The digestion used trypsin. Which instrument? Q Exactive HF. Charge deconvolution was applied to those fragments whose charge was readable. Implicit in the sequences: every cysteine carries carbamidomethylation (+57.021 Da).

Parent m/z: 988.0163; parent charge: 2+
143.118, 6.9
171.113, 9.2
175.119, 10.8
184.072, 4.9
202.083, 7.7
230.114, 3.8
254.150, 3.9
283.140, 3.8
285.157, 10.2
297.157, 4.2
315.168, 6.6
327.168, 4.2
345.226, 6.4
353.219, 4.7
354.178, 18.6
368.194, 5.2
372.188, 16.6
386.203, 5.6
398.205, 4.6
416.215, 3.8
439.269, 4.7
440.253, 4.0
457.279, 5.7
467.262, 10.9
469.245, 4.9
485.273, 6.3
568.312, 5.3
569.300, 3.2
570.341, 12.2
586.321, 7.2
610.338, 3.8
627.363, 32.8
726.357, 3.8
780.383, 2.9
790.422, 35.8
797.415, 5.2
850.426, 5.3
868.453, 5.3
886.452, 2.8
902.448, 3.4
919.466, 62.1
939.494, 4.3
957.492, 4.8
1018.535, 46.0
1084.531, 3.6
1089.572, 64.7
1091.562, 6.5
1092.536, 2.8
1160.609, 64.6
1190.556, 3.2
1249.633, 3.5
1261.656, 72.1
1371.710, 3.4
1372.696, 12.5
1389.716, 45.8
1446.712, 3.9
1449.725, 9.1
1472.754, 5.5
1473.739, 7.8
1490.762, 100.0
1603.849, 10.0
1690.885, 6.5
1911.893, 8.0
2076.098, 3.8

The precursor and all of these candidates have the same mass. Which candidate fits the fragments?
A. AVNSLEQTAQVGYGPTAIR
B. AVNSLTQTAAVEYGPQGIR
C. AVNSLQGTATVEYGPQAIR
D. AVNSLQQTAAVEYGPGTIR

Result: B, AVNSLTQTAAVEYGPQGIR. Matched b and y ions by option: 9 for A, 19 for B, 8 for C and 8 for D.

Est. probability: 99%
Peak labels:
* 1490.762 = y14
* 1261.656 = y12
* 1089.572 = y10
* 1160.609 = y11
* 919.466 = y8
* 1018.535 = y9
* 1389.716 = y13
* 790.422 = y7
* 627.363 = y6
* 354.178 = b4-H2O
* 372.188 = b4
* 1372.696 = y13-NH3
* 570.341 = y5
* 467.262 = b5-H2O
* 175.119 = y1
* 285.157 = b3
* 1603.849 = y15
* 171.113 = b2
* 1473.739 = y14-NH3
* 202.083 = internal NS
* 586.321 = b6
* 143.118 = a2
* 315.168 = internal NSL
* 1690.885 = y16
* 345.226 = y3
* 485.273 = b5
* 457.279 = a5
* 1472.754 = y14-H2O
* 868.453 = b9-H2O
* 568.312 = b6-H2O
* 797.415 = b8-H2O
* 184.072 = internal NS-H2O
* 939.494 = b10-H2O
* 297.157 = internal NSL-H2O
* 416.215 = internal NSLT
* 283.140 = internal GPQ
* 230.114 = internal TQ
* 610.338 = y6-NH3
* 1371.710 = y13-H2O
* 902.448 = y8-NH3
* 569.300 = b6-NH3